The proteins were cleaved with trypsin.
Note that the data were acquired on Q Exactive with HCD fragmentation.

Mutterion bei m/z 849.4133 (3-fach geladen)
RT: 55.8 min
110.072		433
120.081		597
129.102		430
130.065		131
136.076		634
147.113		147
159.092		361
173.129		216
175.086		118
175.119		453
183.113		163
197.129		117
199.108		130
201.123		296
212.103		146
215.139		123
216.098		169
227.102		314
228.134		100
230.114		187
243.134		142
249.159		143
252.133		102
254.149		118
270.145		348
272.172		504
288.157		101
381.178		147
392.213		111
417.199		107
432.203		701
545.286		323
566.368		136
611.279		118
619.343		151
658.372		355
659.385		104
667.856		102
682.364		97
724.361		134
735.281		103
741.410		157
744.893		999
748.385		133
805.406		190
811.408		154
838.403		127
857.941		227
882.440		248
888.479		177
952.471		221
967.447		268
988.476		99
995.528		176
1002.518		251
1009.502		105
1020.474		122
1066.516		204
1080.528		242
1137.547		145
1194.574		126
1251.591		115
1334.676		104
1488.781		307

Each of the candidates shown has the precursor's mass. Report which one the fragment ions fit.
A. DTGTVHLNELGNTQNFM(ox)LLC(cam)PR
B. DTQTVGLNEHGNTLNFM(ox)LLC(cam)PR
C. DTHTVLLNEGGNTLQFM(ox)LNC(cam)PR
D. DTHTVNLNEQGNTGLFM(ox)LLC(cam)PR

Choose A, DTGTVHLNELGNTQNFM(ox)LLC(cam)PR.

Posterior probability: 99%
Identified fragments:
110.072: imm H
120.081: imm F
175.119: y1
272.172: y2
432.203: y3
545.286: y4
611.279: b6
658.372: y5
724.361: b7
741.410: y6-64
805.406: y6
838.403: b8
888.479: y7-64
952.471: y7
967.447: b9
1002.518: y8-64
1066.516: y8
1080.528: b10
1137.547: b11
1194.574: y9
1251.591: b12